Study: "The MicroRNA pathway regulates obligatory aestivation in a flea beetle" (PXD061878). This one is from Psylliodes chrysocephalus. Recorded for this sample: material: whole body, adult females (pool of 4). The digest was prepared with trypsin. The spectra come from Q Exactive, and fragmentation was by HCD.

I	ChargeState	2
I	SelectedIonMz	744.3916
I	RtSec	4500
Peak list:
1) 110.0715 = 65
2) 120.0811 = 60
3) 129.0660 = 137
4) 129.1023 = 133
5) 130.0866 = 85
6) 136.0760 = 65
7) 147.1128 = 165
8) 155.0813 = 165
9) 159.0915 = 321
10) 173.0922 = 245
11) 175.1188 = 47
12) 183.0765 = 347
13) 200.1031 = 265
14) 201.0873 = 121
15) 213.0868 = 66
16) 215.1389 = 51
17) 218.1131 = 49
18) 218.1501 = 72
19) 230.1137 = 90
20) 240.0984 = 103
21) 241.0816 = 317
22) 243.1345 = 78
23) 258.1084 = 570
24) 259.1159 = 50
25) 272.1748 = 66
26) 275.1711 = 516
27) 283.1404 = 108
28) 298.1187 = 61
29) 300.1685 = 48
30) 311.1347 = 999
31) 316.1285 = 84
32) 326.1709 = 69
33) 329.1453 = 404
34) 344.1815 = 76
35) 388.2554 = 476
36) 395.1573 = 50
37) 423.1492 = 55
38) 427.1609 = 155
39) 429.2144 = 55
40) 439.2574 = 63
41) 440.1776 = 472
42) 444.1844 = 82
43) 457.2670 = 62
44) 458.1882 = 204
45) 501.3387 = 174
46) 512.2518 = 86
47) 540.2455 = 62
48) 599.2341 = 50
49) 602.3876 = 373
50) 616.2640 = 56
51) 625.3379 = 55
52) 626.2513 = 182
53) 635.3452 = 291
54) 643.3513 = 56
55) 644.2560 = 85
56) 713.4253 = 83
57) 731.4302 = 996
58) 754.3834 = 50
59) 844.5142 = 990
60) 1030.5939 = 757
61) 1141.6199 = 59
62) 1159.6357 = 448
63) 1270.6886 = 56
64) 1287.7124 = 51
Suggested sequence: EAQEWIETILGAK
Confidence: very strong
Chemical formula: C67H106N16O22; Matched intensity: 85%; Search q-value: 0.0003; Source protein: Calponin-homology (CH) domain-containing protein (PSYICH_LOCUS7591, A0A9P0CUG5); Taxon: Psylliodes chrysocephalus; Observed mass: 1486.769 Da; Residues whose order the peaks leave open: E1-A2
Labelled peaks:
129.07  int. GA
129.10  y1-H2O
130.09  y1-NH3
147.11  y1
159.09  imm W
173.09  a2
183.08  b2-H2O
200.10  int. AQ
201.09  b2
215.14  int. TI
218.15  y2
230.11  int. QE-CO
240.10  int. QE-H2O
243.13  int. IE
258.11  int. QE
272.17  int. WI-CO
275.17  y3
298.12  int. EW-H2O
300.17  int. WI
311.13  b3-H2O
316.13  int. EW
326.17  int. IET-H2O
329.15  b3
344.18  int. IET
388.26  y4
429.21  int. EWI
440.18  b4-H2O
444.18  int. QEW
457.27  int. IETI
458.19  b4
501.34  y5
602.39  y6
626.25  b5-H2O
635.35  y11-H2O 2+
713.43  y7-H2O
731.43  y7
844.51  y8
1030.59  y9
1141.62  y10-H2O
1159.64  y10